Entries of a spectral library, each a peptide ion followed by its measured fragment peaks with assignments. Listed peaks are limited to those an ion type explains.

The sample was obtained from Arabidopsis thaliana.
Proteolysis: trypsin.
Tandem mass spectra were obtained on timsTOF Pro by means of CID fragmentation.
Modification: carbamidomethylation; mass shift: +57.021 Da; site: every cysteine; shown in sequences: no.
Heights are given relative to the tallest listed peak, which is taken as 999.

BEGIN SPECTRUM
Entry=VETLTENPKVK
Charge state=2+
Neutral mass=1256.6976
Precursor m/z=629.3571
#m/z	интенсивность	отнесение
215.143	43	int. TL
312.155	92	b3-H2O
330.167	165	b3
425.247	81	b4-H2O
445.234	41	int. ETLT
469.247	48	int. ENPK
471.333	381	y4
506.287	106	y9-H2O++
568.343	51	y5-NH3
570.826	147	y10-H2O++
585.390	102	y5
620.858	96	parent-NH3++
696.403	42	y6-H2O
714.429	319	y6
815.474	938	y7
910.547	49	y8-H2O
928.555	461	y8
1011.596	95	y9-H2O
1029.612	999	y9
1257.723	505	parent
END SPECTRUM
Confidence in the match: near certain

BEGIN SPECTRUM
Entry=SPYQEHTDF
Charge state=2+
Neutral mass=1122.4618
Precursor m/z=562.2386
#m/z	интенсивность	отнесение
281.117	123	y2
348.154	46	b3
470.693	37	b8-H2O++
471.197	79	b8-NH3++
476.219	65	b4
479.711	219	b8++
483.190	58	int. EHTD
501.221	38	y4-H2O
509.722	125	y8-H2O++
518.228	490	int. PYQE
553.243	103	parent-H2O++
558.237	275	int. YQEH
630.262	163	y5-H2O
648.270	50	y5
756.343	117	int. PYQEHT
758.307	353	y6-H2O
776.331	407	y6
843.375	39	b7
921.379	101	y7-H2O
939.399	449	y7
958.390	83	b8
1036.452	999	y8
1123.488	418	parent
END SPECTRUM
Confidence in the match: near certain